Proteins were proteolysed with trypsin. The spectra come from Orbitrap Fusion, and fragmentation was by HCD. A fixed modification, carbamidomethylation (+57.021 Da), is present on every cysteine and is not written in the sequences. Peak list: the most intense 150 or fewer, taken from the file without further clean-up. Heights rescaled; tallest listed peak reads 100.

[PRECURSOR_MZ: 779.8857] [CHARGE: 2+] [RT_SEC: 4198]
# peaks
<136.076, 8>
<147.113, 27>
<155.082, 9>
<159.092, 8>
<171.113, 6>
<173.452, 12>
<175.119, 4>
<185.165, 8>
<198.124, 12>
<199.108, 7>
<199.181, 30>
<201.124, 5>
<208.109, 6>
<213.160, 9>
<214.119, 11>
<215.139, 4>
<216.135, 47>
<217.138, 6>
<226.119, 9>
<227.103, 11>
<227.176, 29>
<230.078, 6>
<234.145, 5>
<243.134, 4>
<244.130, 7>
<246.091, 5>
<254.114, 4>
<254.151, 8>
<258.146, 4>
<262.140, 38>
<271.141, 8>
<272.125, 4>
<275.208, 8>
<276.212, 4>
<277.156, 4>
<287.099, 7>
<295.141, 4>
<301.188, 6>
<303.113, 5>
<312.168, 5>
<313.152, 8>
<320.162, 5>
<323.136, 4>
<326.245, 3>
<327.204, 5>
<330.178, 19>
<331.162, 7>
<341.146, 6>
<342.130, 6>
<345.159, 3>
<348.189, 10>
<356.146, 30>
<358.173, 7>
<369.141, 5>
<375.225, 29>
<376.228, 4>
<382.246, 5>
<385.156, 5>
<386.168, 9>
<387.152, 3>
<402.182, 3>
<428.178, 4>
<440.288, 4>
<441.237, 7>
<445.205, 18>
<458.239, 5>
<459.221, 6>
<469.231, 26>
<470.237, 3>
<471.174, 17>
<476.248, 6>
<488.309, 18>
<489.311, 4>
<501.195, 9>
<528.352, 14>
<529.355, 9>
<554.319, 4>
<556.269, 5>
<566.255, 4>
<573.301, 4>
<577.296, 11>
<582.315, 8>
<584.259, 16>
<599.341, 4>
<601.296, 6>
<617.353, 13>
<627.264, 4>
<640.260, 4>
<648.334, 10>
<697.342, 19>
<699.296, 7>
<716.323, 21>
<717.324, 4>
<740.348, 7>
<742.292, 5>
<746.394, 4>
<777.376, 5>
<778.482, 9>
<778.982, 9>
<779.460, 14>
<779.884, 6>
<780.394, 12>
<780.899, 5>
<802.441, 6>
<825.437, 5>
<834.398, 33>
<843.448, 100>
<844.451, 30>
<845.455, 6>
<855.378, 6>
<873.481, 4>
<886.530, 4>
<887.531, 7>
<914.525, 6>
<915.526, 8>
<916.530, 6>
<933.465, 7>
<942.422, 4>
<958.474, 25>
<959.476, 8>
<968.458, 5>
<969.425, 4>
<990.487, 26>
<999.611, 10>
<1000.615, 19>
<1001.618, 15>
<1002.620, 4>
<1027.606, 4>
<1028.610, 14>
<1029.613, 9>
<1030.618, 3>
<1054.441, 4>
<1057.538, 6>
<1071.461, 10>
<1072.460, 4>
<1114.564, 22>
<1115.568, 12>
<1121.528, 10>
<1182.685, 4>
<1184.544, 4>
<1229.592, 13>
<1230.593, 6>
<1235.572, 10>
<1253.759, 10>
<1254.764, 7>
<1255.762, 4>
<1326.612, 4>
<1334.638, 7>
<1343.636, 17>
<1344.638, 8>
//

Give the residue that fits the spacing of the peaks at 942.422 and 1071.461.
Between the peaks lies a gap of 129.039, matching glutamate (E), for which the residue mass is 129.043.

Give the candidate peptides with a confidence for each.
SKNN[Deamidated]GVDPEEILDK (almost certain)

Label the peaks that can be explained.
147.11 [y1]; 198.12 [b2-H2O]; 199.11 [b2-NH3]; 199.18 [internal IL-CO]; 215.14 [internal EI-CO]; 216.14 [b2]; 217.14 [b2 13C]; 227.10 [internal PE]; 227.18 [internal IL]; 230.08 [internal NN[Deamidated]]; 243.13 [internal EI]; 244.13 [y2-H2O]; 262.14 [y2]; 272.13 [internal N[Deamidated]GV]; 287.10 [internal NN[Deamidated]G]; 312.17 [b3-H2O]; 313.15 [b3-NH3]; 330.18 [b3]; 342.13 [internal DPE]; 356.15 [internal PEE]; 358.17 [internal KNN[Deamidated]]; 375.23 [y3]; 376.23 [y3 13C]; 386.17 [internal NN[Deamidated]GV]; 387.15 [internal N[Deamidated]GVD]; 428.18 [b4-NH3]; 445.21 [b4]; 469.23 [internal PEEI]; 470.24 [internal PEEI 13C]; 471.17 [internal DPEE]; 488.31 [y4]; 489.31 [y4 13C]; 573.30 [a6]; 582.32 [internal PEEIL]; 599.34 [y5-H2O]; 601.30 [b6]; 617.35 [y5]; 697.34 [internal PEEILD]; 699.30 [b7-NH3]; 716.32 [b7]; 717.32 [b7 13C]; 746.39 [y6]; 779.88 [precursor++]; 825.44 [y7-H2O]; 843.45 [y7]; 844.45 [y7 13C]; 845.46 [y7 13C2]; 942.42 [b9]; 958.47 [y8]; 959.48 [y8 13C]; 1054.44 [b10-NH3]; 1057.54 [y9]; 1071.46 [b10]; 1072.46 [b10 13C]; 1114.56 [y10]; 1115.57 [y10 13C]; 1184.54 [b11]; 1229.59 [y11]; 1230.59 [y11 13C]; 1326.61 [y12-NH3]; 1343.64 [y12]; 1344.64 [y12 13C]

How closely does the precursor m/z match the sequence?
Referenced to the computed m/z of 779.8834, the error is +3.0 ppm.

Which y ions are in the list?
y1, y2, y3, y4, y5, y6, y7, y8, y9, y10, y11 and y12.